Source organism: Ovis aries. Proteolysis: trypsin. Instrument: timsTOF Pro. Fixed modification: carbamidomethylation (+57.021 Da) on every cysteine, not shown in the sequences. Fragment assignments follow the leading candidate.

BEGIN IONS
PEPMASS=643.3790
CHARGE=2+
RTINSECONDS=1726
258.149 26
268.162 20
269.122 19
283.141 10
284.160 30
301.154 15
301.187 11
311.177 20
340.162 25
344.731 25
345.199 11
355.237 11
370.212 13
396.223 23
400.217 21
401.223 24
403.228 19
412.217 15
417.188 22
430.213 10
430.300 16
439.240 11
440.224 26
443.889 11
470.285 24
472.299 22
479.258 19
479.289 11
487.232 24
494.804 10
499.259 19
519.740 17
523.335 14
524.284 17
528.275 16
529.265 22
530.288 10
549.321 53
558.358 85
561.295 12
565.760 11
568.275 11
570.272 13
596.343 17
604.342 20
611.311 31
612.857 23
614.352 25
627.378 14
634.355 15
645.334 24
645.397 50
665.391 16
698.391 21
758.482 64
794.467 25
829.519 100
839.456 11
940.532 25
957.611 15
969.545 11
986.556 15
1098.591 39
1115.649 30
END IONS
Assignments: 430.300: y4, 558.358: y6 +GA, 645.397: y7 +S, 758.482: y8 +L, 829.519: y9 +A, 479.289: y10++ +Q, 1115.649: y12 +GT, 528.275: b6, 627.378: y7-H2O, 940.532: y10-NH3, 470.285: y10-H2O++, 549.321: y12-H2O++, 311.177: b4-H2O, 283.141: TQA-H2O internal, 301.154: TQA internal, 355.237: AGLL internal, 400.217: QALS internal
Candidate: AVGTQALSGAGLLK, probability 0.99
Modifications: none
Theoretical neutral mass: 1284.7402 Da
Matched intensity: 39%
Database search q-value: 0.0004
Precursor neutral mass: 1284.743 Da